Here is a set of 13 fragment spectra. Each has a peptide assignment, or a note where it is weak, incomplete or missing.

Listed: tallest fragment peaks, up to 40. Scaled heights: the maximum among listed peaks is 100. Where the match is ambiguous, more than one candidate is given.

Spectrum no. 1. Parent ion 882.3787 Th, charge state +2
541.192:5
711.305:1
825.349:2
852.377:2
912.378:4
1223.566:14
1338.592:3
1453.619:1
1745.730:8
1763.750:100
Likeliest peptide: FYDDPK[hydroxyisobutyryl]SNDGNSYR (toss-up)
Ions assigned:
  541.19 b4
  711.31 y6
  825.35 y7
  852.38 b6
  912.38 y8
  1223.57 y10
  1338.59 y11
  1453.62 y12
  1763.75 prec

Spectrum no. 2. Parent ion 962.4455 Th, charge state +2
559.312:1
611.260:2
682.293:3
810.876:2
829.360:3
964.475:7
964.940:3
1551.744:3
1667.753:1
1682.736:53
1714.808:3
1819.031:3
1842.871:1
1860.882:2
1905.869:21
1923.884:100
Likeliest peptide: QIPYTM[Oxidation]MK[hydroxyisobutyryl]FAC[Carbamidomethyl]FER (long shot) / QIPYTMM[Oxidation]K[hydroxyisobutyryl]FAC[Carbamidomethyl]FER (long shot)
Ions assigned (best match):
  611.26 y4
  682.29 y5
  810.88 b12++
  829.36 y6
  1682.74 y12
  1923.88 prec

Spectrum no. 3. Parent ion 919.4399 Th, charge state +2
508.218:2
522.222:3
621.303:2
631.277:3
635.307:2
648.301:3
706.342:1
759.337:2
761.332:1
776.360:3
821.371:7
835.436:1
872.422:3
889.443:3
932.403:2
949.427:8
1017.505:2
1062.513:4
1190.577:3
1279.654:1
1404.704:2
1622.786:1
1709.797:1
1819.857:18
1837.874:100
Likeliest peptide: QSSM[Oxidation]K[Butyryl]QIQDAIDMEK (very likely)
Precursor error: +3.0 ppm | Intensity explained: 84% | Bonds covered: 9 of 14 | Protein match: ATP synthase peripheral stalk subunit b, mitochondrial (Atp5pb, Q9CQQ7) | Protein positions: 140-154 | Residues whose order the peaks leave open: S3-K5, D12-K15
Ions assigned:
  522.22 y4
  631.28 b5-NH3
  635.31 y5
  648.30 b5
  706.34 y6
  759.34 b6-NH3
  776.36 b6
  821.37 y7
  872.42 b7-NH3
  889.44 b7
  932.40 y8-NH3
  949.43 y8
  1017.51 b8
  1062.51 y9
  1190.58 y10
  1622.79 y13
  1709.80 y14
  1837.87 prec

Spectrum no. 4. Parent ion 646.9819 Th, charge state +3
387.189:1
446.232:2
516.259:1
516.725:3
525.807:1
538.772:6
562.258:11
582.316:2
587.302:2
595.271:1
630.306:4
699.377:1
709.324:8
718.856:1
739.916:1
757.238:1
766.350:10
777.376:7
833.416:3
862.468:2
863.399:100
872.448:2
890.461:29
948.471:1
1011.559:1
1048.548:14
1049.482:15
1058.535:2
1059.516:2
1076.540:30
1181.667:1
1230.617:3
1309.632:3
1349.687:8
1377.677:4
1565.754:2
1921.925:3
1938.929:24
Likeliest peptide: DKDGK[hydroxyisobutyryl]FLWPGFGENSR (long shot) / DK[hydroxyisobutyryl]DGKFLWPGFGENSR (long shot)
Ions assigned (best match):
  387.19 int. DGK[hydroxyisobutyryl]
  516.73 y9-NH3++
  538.77 b8++
  562.26 y5
  587.30 b9++
  630.31 b5
  709.32 y6
  766.35 y7
  777.38 b6
  862.47 a7
  863.40 y8
  872.45 b7-H2O
  890.46 b7
  1048.55 a8
  1049.48 y9
  1058.54 b8-H2O
  1059.52 b8-NH3
  1076.54 b8
  1230.62 b10
  1309.63 y11
  1349.69 a11
  1377.68 b11
  1938.93 prec

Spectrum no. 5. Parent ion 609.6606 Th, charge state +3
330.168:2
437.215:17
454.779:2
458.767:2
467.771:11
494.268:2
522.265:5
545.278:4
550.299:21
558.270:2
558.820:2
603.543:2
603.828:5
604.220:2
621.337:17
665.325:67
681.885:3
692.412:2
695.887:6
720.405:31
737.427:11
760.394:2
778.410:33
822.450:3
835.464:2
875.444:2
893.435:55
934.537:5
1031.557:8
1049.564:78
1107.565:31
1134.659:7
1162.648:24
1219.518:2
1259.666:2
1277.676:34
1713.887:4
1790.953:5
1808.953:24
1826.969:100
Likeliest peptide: LN[Deamidated]GHVVVK[hydroxyisobutyryl]DLDIFDR (very likely)
Precursor error: +1.4 ppm | Intensity explained: 90% | Bonds covered: 9 of 14 | Protein match: Malectin (Mlec, Q6ZQI3) | Protein positions: 143-157 | Residues whose order the peaks leave open: N2-V5, F13-R15
Ions assigned:
  330.17 int. K[hydroxyisobutyryl]D
  437.22 y3
  458.77 b8-H2O++
  467.77 b8++
  522.27 b5
  545.28 y8-H2O++
  550.30 y4
  603.83 y9++
  621.34 b6
  665.33 y5
  692.41 a7
  695.89 b12++
  720.41 b7
  760.39 y6-H2O
  778.41 y6
  893.44 y7
  934.54 b8
  1031.56 b9-H2O
  1049.56 b9
  1107.57 y8
  1134.66 a10
  1162.65 b10
  1259.67 b11-H2O
  1277.68 b11
  1713.89 y14
  1826.97 prec

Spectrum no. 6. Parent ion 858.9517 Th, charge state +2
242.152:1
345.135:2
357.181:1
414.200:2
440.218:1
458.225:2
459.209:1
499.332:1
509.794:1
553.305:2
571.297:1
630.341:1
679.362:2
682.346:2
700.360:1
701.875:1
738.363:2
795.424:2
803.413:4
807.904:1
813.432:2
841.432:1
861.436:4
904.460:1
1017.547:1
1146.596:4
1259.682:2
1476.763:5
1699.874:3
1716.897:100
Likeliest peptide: IQDTIEITGTFK[Carboxymethyl]HR (likely)
Ions assigned:
  242.15 b2
  357.18 b3
  440.22 b4-H2O
  458.23 b4
  553.31 b5-H2O
  571.30 b5
  630.34 y10++
  682.35 b6-H2O
  700.36 b6
  795.42 b7-H2O
  803.41 y6
  813.43 b7
  904.46 y7
  1017.55 y8
  1146.60 y9
  1259.68 y10
  1716.90 prec

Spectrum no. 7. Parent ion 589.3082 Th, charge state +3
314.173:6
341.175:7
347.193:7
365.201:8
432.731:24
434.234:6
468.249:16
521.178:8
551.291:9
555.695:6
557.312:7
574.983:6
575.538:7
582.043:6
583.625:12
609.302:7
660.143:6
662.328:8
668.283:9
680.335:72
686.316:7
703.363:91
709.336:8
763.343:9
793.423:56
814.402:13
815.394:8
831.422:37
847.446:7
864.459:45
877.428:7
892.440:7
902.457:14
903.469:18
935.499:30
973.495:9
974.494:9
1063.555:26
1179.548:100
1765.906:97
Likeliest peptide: AHQK[hydroxyisobutyryl]ELAAQLNEEAK (very likely)
Precursor error: +1.2 ppm | Intensity explained: 69% | Bonds covered: 7 of 14 | Residues whose order the peaks leave open: A1-K4, L10-E12, E13-K15
Ions assigned:
  314.17 int. ELA
  347.19 y3
  432.73 b7++
  468.25 b8++
  551.29 b4
  609.30 int. HQK[hydroxyisobutyryl]E
  662.33 b5-H2O
  680.34 b5
  703.36 y6
  793.42 b6
  814.40 y7-NH3
  831.42 y7
  864.46 b7
  902.46 y8
  935.50 b8
  973.50 y9
  974.49 y9 13C
  1063.56 b9
  1765.91 prec

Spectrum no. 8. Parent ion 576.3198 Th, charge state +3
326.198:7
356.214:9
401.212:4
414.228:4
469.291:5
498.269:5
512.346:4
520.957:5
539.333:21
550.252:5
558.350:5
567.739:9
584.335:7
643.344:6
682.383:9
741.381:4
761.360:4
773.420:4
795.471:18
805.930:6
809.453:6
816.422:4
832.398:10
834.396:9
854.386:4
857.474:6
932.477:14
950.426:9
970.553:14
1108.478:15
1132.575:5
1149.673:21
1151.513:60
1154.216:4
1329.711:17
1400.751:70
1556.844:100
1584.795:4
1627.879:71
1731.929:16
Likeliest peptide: unidentified

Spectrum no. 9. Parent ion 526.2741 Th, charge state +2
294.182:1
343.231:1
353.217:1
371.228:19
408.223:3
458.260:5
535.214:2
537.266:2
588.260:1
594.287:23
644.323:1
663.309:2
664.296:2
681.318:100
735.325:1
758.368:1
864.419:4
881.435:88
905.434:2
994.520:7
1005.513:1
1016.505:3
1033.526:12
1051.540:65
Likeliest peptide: GLK[Lactyl]SGENFK (very likely)
Precursor error: -0.9 ppm | Intensity explained: 93% | Bonds covered: 8 of 8 | Protein match: Electron transfer flavoprotein subunit alpha, mitochondrial (Etfa, Q99LC5) | Protein positions: 224-232 | Residues whose order the peaks leave open: none
Ions assigned:
  294.18 y2
  343.23 a3
  353.22 b3-H2O
  371.23 b3
  408.22 y3
  458.26 b4
  537.27 y4
  594.29 y5
  644.32 b6
  663.31 y6-H2O
  664.30 y6-NH3
  681.32 y6
  758.37 b7
  881.44 y7
  905.43 b8
  994.52 y8
  1051.54 prec

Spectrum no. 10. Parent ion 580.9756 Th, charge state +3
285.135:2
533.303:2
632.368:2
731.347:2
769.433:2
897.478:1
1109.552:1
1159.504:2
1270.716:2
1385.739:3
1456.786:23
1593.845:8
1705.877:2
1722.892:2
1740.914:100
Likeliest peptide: FHADFLLQHVK[hydroxyisobutyryl]GSR (very likely)
Precursor error: -3.3 ppm | Intensity explained: 97% | Bonds covered: 9 of 13 | Protein match: Serine hydrolase BPHL (Bphl, Q8R164) | Protein positions: 250-263 | Residues whose order the peaks leave open: F5-L6, K11-R14
Ions assigned:
  285.14 b2
  533.30 y4
  632.37 y5
  731.35 b6
  769.43 y6
  897.48 y7
  1109.55 b9
  1270.72 y10
  1385.74 y11
  1456.79 y12
  1593.85 y13
  1740.91 prec

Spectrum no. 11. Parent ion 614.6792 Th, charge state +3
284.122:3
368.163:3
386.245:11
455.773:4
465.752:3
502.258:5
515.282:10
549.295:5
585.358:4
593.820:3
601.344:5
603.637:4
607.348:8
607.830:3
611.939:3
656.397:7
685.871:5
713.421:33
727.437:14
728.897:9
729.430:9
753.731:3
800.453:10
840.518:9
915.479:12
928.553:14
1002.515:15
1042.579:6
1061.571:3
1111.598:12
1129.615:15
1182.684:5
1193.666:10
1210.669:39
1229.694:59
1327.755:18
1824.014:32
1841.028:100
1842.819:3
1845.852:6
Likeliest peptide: KELK[hydroxyisobutyryl]AAISDSVVEPAAK (toss-up) / K[hydroxyisobutyryl]ELKAAISDSVVEPAAK (toss-up)
Protein match: Villin-1 (Vil1, Q62468) | Protein positions: 234-250
Ions assigned (best match):
  386.25 y4
  455.77 b8-NH3++
  515.28 y5
  549.30 y11-H2O++
  585.36 b4
  593.82 y12++
  656.40 b5
  713.42 y7
  727.44 b6
  728.90 b13++
  800.45 y8
  840.52 b7
  915.48 y9
  1002.52 y10
  1042.58 b9
  1111.60 b10-H2O
  1129.62 b10
  1210.67 b11-H2O
  1327.76 b12

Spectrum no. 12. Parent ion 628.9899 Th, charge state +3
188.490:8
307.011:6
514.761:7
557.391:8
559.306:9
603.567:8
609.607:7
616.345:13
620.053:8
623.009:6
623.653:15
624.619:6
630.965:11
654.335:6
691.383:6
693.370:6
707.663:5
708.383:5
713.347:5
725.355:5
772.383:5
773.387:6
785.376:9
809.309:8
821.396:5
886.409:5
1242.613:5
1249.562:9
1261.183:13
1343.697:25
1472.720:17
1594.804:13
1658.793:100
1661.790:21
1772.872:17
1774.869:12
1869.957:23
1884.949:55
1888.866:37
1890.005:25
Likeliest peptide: LIDAETTAK[hydroxyisobutyryl]AWPHM[Oxidation]AK (toss-up)
Ions assigned:
  772.38 y13++
  785.38 y6
  821.40 y14-NH3++
  1242.61 y10
  1343.70 y11
  1472.72 y12
  1658.79 y14
  1884.95 prec

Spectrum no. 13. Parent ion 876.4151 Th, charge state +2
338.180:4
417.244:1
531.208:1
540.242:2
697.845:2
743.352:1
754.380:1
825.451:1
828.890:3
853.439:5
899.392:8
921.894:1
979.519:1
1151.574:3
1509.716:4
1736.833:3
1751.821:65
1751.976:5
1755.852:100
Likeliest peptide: SHTDVK[hydroxyisobutyryl]VPDFSDYR (toss-up)
Ions assigned:
  338.18 y2
  540.24 b5
  754.38 b6
  825.45 a7
  853.44 b7
  899.39 y7
  1509.72 y12-H2O
  1751.82 prec

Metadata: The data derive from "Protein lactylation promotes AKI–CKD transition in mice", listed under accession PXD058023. The analysed material came from Mus musculus. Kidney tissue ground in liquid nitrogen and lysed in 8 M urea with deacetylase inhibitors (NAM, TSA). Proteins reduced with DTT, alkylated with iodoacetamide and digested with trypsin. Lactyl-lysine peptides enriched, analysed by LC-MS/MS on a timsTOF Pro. Digest: trypsin. For these measurements the instrument was timsTOF Pro. These are deconvoluted peaks, so an ion of higher charge, the precursor included, can appear at its 1+ m/z.